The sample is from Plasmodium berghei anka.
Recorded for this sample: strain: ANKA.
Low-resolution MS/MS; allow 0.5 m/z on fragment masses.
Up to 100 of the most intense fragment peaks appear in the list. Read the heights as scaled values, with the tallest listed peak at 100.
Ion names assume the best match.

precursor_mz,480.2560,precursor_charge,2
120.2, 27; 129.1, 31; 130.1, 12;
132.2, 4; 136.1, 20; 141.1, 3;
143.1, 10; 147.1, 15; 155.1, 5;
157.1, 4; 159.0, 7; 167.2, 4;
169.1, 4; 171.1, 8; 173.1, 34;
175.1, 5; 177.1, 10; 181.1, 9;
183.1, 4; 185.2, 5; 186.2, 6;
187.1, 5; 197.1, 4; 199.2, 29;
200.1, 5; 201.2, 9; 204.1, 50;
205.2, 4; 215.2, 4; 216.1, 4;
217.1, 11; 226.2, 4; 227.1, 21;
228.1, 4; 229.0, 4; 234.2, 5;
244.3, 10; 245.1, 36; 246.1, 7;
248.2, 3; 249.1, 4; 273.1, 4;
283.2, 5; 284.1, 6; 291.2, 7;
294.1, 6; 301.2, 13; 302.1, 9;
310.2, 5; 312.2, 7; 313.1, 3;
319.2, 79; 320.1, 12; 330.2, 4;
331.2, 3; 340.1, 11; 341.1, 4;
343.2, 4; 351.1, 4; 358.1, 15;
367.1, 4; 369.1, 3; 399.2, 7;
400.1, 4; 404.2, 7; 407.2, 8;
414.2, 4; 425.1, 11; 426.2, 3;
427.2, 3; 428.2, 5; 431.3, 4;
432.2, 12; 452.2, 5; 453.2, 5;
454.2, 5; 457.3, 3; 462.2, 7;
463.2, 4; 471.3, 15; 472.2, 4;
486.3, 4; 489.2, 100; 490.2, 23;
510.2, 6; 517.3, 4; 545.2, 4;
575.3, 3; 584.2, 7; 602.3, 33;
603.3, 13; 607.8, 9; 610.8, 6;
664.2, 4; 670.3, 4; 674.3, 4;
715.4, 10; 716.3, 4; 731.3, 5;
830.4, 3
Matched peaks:
- 129.1: y(1)-H2O
- 147.1: y(1)
- 204.1: y(2)
- 217.1: a(2)
- 227.1: b(2)-H2O
- 245.1: b(2)
- 301.2: y(3)-H2O
- 319.2: y(3)
- 330.2: a(3)
- 340.1: b(3)-H2O
- 358.1: b(3)
- 432.2: y(4)
- 489.2: y(5)
- 490.2: y(5) 13C
- 602.3: y(6)
- 603.3: y(6) 13C
- 715.4: y(7)
- 716.3: y(7) 13C
- 830.4: y(8)
Sequence: EDLIGIN(deam)GK
Posterior probability: 99%
PTMs: deamidation on N7 | Matched intensity: 47% | Bond coverage: 8 of 8 | Observed mass: 958.497 Da | Stretches of unproven order: none